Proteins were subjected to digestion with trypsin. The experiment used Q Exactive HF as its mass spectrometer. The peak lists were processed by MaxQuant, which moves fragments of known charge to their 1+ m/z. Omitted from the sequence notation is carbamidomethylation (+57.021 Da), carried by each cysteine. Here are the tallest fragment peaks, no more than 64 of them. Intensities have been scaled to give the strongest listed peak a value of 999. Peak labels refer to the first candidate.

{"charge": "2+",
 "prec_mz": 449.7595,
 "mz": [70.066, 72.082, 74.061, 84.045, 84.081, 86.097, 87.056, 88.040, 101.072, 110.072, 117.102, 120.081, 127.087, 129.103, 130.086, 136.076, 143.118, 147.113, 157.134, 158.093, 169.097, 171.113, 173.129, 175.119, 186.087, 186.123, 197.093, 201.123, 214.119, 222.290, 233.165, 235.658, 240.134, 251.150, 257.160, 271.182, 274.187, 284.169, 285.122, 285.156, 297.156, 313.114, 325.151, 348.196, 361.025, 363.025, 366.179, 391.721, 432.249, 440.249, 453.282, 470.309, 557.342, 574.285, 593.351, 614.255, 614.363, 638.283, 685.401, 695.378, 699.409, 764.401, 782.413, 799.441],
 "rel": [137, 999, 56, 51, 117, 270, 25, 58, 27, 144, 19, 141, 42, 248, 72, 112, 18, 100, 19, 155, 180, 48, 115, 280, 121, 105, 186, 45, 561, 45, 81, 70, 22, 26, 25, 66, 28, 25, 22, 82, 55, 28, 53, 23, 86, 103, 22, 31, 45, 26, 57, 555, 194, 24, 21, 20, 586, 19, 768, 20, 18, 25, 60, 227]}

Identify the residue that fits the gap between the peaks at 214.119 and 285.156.
The spacing of 71.037 matches alanine (A), whose residue mass is 71.037.

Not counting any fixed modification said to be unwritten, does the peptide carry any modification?
No modification to report.

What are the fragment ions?
175.119 is y1, 274.187 is y2, 470.309 is y4, 235.658 is y4++, 557.342 is y5, 614.363 is y6, 685.401 is y7, 799.441 is y8, 214.119 is b2, 285.156 is b3, 158.093 is y1-NH3, 453.282 is y4-NH3, 782.413 is y8-NH3, 197.093 is b2-NH3, 325.151 is b4-NH3, 186.123 is a2, 257.160 is a3, 186.087 is int NA, 70.066 is P immonium, 72.082 is V immonium, 87.056 is N immonium

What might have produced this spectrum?
VNAGSPVVR
Confidence: high, 99%
Could also be: none found

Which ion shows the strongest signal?
Identity of m/z 72.082: V immonium - the immonium ion of valine.

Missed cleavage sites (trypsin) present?
It has none.

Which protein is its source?
AMP-dependent synthetase/ligase domain-containing protein (SMACR_01764, A0A8S9A0U6), residues 386 to 394.